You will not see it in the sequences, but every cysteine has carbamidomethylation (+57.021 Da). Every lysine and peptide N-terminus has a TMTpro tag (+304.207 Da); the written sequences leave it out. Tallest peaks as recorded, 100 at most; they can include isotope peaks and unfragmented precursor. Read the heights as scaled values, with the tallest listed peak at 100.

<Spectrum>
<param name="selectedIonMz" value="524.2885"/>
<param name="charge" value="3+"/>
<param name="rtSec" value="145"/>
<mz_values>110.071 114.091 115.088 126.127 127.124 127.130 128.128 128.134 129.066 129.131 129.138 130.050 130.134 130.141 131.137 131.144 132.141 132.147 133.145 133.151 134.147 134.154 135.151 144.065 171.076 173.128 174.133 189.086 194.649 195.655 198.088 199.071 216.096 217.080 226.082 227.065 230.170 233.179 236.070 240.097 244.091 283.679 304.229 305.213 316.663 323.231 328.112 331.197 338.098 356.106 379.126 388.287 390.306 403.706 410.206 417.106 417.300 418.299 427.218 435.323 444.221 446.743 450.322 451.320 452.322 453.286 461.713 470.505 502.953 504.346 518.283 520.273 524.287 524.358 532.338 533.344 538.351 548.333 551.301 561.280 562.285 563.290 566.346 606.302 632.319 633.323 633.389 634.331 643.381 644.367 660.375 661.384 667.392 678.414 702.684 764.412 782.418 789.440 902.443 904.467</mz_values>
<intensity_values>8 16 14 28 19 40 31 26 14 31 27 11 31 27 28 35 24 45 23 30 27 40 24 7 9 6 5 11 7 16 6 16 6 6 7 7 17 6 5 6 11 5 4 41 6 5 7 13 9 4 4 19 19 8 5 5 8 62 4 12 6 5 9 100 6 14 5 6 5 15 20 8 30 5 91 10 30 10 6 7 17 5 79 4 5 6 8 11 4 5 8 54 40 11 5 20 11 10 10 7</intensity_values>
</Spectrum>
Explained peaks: 451.320: y1, 566.346: y2, 283.679: y2(2+), 667.392: y3, 782.418: y4, 520.273: y6(2+), 418.299: b1, 532.338: b2, 661.384: b3, 789.440: b4, 904.467: b5, 548.333: y2-H2O, 764.412: y4-H2O, 446.743: y5-H2O(2+), 643.381: b3-H2O, 390.306: a1, 504.346: a2, 633.389: a3, 518.283: precursor-H2O(3+), 524.287: precursor(3+), 189.086: internal-DT-CO, 199.071: internal-DT-H2O, 216.096: internal-NE-CO, 217.080: internal-DT, 226.082: internal-NE-H2O, 244.091: internal-NE, 305.213: tag ion, 126.127: reporter ion, 127.124: reporter ion, 127.130: reporter ion, 128.128: reporter ion, 128.134: reporter ion, 129.131: reporter ion, 129.138: reporter ion, 130.134: reporter ion, 130.141: reporter ion, 131.137: reporter ion, 131.144: reporter ion, 132.141: reporter ion, 132.147: reporter ion, 133.145: reporter ion, 133.151: reporter ion, 134.147: reporter ion, 134.154: reporter ion, 135.151: reporter ion, 452.322: y1 iso1, 533.344: b2 iso1
Call: LNEQDTDK (confidence 99%)
Modifications: only the fixed ones
Chemical formula: C54[13C]14H113N13[15N]4O24
Precursor error: -3.7 ppm
Matched intensity: 73%
Bond coverage: 7 of 7
Measured neutral mass: 1569.844 Da
Order not fixed by the main ion series: none

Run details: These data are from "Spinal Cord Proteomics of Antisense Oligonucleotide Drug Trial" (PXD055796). In terms of species, the sample is from Homo sapiens. Sample conditions: run type: fraction series; material: spinal cord tissue; extract: high-pH reversed-phase peptide fraction; fraction: 55. The digesting enzyme was trypsin. Fragmentation: HCD; instrument: Orbitrap Astral.